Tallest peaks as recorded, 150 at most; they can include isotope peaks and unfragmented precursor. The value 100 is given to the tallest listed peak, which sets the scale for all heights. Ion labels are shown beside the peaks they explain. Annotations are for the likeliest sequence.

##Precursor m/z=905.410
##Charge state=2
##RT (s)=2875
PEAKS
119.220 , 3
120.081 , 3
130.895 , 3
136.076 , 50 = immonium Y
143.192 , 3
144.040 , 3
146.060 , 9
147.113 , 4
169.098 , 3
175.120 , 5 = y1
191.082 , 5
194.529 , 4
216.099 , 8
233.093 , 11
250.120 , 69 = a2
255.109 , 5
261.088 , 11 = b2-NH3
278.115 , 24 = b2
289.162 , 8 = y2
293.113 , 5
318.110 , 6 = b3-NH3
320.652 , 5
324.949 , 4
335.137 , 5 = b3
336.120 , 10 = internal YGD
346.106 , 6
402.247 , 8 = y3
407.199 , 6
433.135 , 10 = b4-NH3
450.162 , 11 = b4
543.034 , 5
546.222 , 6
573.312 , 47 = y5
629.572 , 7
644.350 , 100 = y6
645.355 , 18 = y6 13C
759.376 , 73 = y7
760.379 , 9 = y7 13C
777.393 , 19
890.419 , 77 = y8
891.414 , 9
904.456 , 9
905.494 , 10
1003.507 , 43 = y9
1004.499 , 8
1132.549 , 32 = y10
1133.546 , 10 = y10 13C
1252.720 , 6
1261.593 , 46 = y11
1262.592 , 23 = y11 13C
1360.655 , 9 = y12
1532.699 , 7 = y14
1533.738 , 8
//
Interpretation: NYGDVEELMDAGNINR, 99%
Elemental formula: C74H116N22O29S
Monoisotopic mass: 1808.7999 Da
Share of listed intensity explained: 80%
Backbone bonds with an ion: 13 of 15
Protein: Kinesin-like protein KIF16B (KIF16B, Q96L93)
Taxon: Homo sapiens
Measured neutral mass: 1808.805 Da
Order not shown by the fragments: N1-Y2, G12-N13

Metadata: The specimen is from Homo sapiens. MS/MS fragmentation: HCD.